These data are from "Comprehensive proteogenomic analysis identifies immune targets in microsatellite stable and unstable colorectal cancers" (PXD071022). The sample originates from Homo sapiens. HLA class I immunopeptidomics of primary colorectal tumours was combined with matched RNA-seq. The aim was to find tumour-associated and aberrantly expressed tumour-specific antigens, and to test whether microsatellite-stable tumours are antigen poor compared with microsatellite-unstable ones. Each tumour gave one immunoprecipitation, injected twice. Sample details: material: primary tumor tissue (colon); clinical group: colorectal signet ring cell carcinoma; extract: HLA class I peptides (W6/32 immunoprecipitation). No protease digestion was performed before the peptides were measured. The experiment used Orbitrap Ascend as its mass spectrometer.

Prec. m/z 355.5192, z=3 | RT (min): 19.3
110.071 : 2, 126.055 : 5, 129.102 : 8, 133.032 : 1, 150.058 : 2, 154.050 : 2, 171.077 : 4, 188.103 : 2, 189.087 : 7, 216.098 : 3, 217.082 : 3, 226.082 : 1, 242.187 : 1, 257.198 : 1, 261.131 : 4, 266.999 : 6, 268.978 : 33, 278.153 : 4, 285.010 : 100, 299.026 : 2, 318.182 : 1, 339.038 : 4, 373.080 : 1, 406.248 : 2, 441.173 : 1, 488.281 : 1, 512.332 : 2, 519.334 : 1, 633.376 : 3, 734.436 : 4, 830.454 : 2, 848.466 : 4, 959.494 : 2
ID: SENTNLKKM, secure
Formula: C43H77N13O16S
Mass error: +2.4 ppm
Intensity explained: 13%
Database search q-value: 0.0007
Protein: Uveal autoantigen with coiled-coil domains and ankyrin repeats (UACA, Q9BZF9)
Residues: 846-854
Species: Homo sapiens
Observed mass: 1063.536 Da
Ion assignments:
189.087 → a2
848.466 → y7
278.153 → y2
633.376 → y5
217.082 → b2
959.494 → y8-H2O
830.454 → y7-H2O
406.248 → y3
150.058 → y1
519.334 → y4